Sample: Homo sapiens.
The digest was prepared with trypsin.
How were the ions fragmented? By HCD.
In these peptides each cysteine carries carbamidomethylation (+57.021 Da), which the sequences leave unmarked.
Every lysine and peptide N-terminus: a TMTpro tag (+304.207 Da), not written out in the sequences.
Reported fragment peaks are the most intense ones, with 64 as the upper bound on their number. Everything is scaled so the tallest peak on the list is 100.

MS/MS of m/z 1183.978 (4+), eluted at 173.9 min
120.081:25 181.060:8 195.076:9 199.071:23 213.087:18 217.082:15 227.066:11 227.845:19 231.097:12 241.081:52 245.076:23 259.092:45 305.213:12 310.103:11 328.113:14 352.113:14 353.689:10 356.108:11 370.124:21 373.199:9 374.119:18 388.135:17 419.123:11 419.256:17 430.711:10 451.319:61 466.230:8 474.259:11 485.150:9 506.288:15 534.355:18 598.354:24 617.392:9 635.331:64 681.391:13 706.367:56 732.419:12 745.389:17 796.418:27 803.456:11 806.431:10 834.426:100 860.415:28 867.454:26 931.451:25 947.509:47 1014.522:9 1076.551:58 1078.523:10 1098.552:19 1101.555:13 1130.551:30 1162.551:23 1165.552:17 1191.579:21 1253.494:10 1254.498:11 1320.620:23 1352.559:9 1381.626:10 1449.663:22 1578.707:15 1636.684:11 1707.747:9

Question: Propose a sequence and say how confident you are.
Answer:
  NSEAQLEDEEEEEEDGLS(ph)EECEEEESESFADM(ox)M(ox)K 0.90
  NSEAQLEDEEEEEEDGLSEECEEEES(ph)ESFADM(ox)M(ox)K 0.05

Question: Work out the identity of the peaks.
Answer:
- 120.081: Imm-F
- 199.071: internal SE-H2O
- 217.082: internal SE
- 227.066: internal ED-H2O
- 231.097: internal EE-CO
- 241.081: internal EE-H2O
- 245.076: internal ED
- 259.092: internal EE
- 305.213: cleaved tag
- 356.108: internal EDE-H2O
- 370.124: internal EEE-H2O
- 373.199: y(3)^2+
- 374.119: internal EDE
- 388.135: internal EEE
- 419.123: internal EEC
- 419.256: b(1)
- 430.711: y(4)^2+
- 451.319: y(1)
- 466.230: y(5)^2+
- 506.288: b(2)
- 534.355: y(2)-CH4SO
- 598.354: y(2)
- 635.331: b(3)
- 681.391: y(3)-CH4SO
- 706.367: b(4)
- 745.389: y(3)
- 796.418: y(4)-CH4SO
- 806.431: a(5)
- 834.426: b(5)
- 860.415: y(4)
- 867.454: y(5)-CH4SO
- 931.451: y(5)
- 947.509: b(6)
- 1014.522: y(6)-CH4SO
- 1076.551: b(7)
- 1078.523: y(6)
- 1101.555: y(7)-CH4SO
- 1165.552: y(7)
- 1191.579: b(8)
- 1320.620: b(9)
- 1381.626: y(9)
- 1449.663: b(10)
- 1578.707: b(11)
- 1707.747: b(12)

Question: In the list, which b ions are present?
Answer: b1, b2, b3, b4, b5, b6, b7, b8, b9, b10, b11 and b12.

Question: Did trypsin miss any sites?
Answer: Missed cleavages: none.

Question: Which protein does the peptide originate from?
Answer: Pseudouridylate synthase 7 homolog (PUS7, Q96PZ0), residues 73 to 106.

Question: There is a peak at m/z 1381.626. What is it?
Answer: The peak at m/z 1381.626 is the ion y(9), which here means the last 9 residues (SESFADMMK), charge 1+.